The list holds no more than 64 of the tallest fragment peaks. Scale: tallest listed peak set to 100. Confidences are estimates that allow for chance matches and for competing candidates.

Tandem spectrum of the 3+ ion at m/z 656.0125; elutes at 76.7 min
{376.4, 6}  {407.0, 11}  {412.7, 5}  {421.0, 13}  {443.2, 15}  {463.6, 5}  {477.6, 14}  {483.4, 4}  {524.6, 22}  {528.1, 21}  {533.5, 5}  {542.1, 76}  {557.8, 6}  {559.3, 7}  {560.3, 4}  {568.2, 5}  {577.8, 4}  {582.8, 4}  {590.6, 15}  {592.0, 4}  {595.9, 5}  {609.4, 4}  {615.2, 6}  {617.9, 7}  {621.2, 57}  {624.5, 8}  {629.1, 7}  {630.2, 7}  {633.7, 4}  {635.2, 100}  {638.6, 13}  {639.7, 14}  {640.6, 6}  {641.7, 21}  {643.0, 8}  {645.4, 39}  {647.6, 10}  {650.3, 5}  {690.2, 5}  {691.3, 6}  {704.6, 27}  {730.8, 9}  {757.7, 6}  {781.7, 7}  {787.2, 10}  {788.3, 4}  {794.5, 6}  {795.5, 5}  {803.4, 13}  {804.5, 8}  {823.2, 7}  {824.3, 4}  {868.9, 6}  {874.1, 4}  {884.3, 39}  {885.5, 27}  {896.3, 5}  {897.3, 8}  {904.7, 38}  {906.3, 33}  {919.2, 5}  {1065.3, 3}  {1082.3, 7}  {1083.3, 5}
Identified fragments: {"559.3": "y4", "690.2": "y5 +M", "787.2": "y6 +P", "884.3": "y7 +P", "443.2": "y7++", "421.0": "b6++", "477.6": "b7++ +L", "542.1": "b8++ +E", "590.6": "b9++ +P", "704.6": "b11++ +PM", "788.3": "y6 isotope"}
Ranked matches: {"[+229.1629]-GGRPNELEPPMPTWR": "98%"}
PTMs: a TMT 6/10/11-plex tag on the N-terminus; Calculated mass: 1965.0094 Da; Matched intensity: 26%; Cleavages seen: 6 of 14; Protein: Protein FAM98C (FAM98C, Q17RN3); Residues whose order the peaks leave open: G1-E6, P12-R15

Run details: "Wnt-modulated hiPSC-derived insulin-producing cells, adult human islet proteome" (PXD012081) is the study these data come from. The sample was taken from Homo sapiens. Conditions of this sample: run type: fraction series; material: hiPSC-derived pancreatic endocrine cells and adult pancreatic islets (mixed in TMT pool); extract: basic pH reversed-phase peptide fraction. Protease used: trypsin. Setup: Orbitrap Fusion, CID. Fragment tolerance: 0.5 m/z.